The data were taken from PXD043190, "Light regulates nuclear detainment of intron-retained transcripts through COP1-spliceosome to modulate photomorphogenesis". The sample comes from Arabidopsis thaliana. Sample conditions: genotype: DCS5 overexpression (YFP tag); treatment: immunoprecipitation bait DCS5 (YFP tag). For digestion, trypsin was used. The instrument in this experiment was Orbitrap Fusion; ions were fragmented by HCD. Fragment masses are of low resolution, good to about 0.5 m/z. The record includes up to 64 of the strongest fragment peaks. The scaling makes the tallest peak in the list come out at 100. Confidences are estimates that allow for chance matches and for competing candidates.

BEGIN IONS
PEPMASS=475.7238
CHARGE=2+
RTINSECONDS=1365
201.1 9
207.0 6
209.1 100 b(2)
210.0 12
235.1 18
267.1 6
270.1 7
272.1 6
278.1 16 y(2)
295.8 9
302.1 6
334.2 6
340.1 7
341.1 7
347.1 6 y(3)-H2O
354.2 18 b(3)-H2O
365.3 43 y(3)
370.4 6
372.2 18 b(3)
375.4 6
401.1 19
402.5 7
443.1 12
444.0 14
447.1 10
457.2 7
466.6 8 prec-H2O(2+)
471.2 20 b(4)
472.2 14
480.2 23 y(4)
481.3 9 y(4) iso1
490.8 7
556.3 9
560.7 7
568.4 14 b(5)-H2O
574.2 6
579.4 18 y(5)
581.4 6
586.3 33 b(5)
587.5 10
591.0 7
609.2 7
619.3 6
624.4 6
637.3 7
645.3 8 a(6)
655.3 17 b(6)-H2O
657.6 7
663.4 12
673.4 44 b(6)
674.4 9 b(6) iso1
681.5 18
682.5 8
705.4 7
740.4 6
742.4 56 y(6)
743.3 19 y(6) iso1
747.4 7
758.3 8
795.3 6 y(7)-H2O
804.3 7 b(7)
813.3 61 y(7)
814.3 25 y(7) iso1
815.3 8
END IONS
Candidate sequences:
  HAYVDSMK, high
Monoisotopic mass: 949.4328 Da; Error: +0.3 ppm; Matched intensity: 62%; Measured neutral mass: 949.433 Da